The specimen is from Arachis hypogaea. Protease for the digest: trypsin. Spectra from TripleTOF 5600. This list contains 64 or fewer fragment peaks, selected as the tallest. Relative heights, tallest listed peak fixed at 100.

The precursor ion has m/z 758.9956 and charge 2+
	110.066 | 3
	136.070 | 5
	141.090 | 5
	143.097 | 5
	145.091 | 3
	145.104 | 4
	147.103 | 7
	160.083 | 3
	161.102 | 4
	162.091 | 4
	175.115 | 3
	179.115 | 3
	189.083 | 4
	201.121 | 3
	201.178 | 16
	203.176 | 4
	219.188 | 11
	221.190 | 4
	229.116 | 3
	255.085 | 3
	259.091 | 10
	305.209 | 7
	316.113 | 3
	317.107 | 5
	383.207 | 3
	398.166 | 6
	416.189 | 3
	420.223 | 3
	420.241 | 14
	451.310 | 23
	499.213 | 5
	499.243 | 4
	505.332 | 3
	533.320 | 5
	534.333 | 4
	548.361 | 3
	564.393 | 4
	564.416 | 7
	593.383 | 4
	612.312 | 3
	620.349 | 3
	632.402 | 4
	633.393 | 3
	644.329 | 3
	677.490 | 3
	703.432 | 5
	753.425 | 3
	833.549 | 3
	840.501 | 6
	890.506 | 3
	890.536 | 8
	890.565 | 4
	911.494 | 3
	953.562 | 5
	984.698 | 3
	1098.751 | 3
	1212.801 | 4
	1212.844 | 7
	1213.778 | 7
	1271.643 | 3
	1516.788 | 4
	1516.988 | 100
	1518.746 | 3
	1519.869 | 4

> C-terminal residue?
Lysine (K).

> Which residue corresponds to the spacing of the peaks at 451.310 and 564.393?
A residue mass of 113.084, that of leucine or isoleucine (L/I), matches the observed gap of 113.083.

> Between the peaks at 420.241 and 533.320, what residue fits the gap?
Delta = 113.079; match: leucine or isoleucine (L/I) (residue mass 113.084).

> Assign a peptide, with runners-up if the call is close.
1) (itraq8)-DIVAHLLK(itraq8) (prob. 0.99)

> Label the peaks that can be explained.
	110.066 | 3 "none"
	136.070 | 5 "none"
	141.090 | 5 "none"
	143.097 | 5 "none"
	145.091 | 3 "none"
	145.104 | 4 "none"
	147.103 | 7 "none"
	160.083 | 3 "none"
	161.102 | 4 "none"
	162.091 | 4 "none"
	175.115 | 3 "none"
	179.115 | 3 "none"
	189.083 | 4 "none"
	201.121 | 3 "none"
	201.178 | 16 "none"
	203.176 | 4 "none"
	219.188 | 11 "none"
	221.190 | 4 "none"
	229.116 | 3 "none"
	255.085 | 3 "none"
	259.091 | 10 "none"
	305.209 | 7 "none"
	316.113 | 3 "none"
	317.107 | 5 "none"
	383.207 | 3 "none"
	398.166 | 6 "none"
	416.189 | 3 "none"
	420.223 | 3 "none"
	420.241 | 14 "b1"
	451.310 | 23 "y1"
	499.213 | 5 "none"
	499.243 | 4 "none"
	505.332 | 3 "a2"
	533.320 | 5 "b2"
	534.333 | 4 "none"
	548.361 | 3 "none"
	564.393 | 4 "y2"
	564.416 | 7 "none"
	593.383 | 4 "none"
	612.312 | 3 "none"
	620.349 | 3 "none"
	632.402 | 4 "b3"
	633.393 | 3 "none"
	644.329 | 3 "none"
	677.490 | 3 "y3"
	703.432 | 5 "b4"
	753.425 | 3 "none"
	833.549 | 3 "none"
	840.501 | 6 "b5"
	890.506 | 3 "none"
	890.536 | 8 "none"
	890.565 | 4 "none"
	911.494 | 3 "none"
	953.562 | 5 "b6"
	984.698 | 3 "none"
	1098.751 | 3 "none"
	1212.801 | 4 "none"
	1212.844 | 7 "none"
	1213.778 | 7 "none"
	1271.643 | 3 "none"
	1516.788 | 4 "none"
	1516.988 | 100 "none"
	1518.746 | 3 "none"
	1519.869 | 4 "none"

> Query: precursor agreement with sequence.
The mass error is +11.1 ppm, as the calculated m/z is 758.9872.

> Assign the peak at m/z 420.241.
The peak at m/z 420.241 is b1: the first residue (D), charge 1+.

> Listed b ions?
b1, b2, b3, b4, b5 and b6.